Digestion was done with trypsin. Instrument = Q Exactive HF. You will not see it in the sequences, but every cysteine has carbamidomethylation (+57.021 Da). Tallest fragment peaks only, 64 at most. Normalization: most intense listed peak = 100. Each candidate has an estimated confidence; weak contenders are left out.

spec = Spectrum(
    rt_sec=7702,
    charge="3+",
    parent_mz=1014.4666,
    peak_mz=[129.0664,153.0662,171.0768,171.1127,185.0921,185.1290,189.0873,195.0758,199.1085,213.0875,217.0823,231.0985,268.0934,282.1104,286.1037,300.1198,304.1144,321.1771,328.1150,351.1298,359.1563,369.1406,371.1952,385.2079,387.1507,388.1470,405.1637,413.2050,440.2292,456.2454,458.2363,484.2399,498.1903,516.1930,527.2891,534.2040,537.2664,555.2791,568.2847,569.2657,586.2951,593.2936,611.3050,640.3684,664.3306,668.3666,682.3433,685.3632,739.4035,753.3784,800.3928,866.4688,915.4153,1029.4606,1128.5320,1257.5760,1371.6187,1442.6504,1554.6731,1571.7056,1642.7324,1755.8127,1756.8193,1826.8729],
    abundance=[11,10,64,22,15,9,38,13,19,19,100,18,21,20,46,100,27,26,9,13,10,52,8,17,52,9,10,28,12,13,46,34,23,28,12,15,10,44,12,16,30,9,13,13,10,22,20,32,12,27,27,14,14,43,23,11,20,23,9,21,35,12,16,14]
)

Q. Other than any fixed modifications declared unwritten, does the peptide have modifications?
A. No.

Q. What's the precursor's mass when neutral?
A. Applying (m/z − 1.00728) × 3 yields 3040.378 Da.

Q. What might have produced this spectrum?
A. TDSTEPTPSDLAALAEANEVNDDVQHSSK
Match probability: 99%

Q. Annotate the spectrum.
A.
217.0823	b2
300.1198	internal PSD
387.1507	b4-H2O
458.2363	y4
286.1037	b3-H2O
555.2791	internal PSDLAA
1029.4606	y9
189.0873	a2
1642.7324	y15
484.2399	internal PSDLA
685.3632	y6
586.2951	y5
413.2050	internal PSDL
516.1930	b5-H2O
800.3928	y7
304.1144	b3
321.1771	y3
1128.5320	y10
1442.6504	y13
171.1127	internal PT-CO
1571.7056	y14
1371.6187	y12
282.1104	internal PSD-H2O
199.1085	internal PT
213.0875	internal TE-H2O
231.0985	internal TE
385.2079	internal ALAE
1756.8193	y16 isotope
569.2657	y5-NH3
534.2040	b5
185.0921	internal PS
915.4153	y8
611.3050	internal PTPSDL
1755.8127	y16
440.2292	y4-H2O
568.2847	y5-H2O
1257.5760	y11
405.1637	b4
185.1290	internal LA
1554.6731	y14-NH3
371.1952	internal DLAA

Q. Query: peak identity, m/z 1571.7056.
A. At m/z 1571.7056: y14, corresponding to the last 14 residues (EANEVNDDVQHSSK), charge 1+.

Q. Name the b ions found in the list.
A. b2, b3, b4 and b5.

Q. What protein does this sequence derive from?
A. Sec-independent protein translocase protein TatB (tatB, B4EWD3, Proteus mirabilis), residues 114 to 142.

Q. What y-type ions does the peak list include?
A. y3, y4, y5, y6, y7, y8, y9, y10, y11, y12, y13, y14, y15 and y16.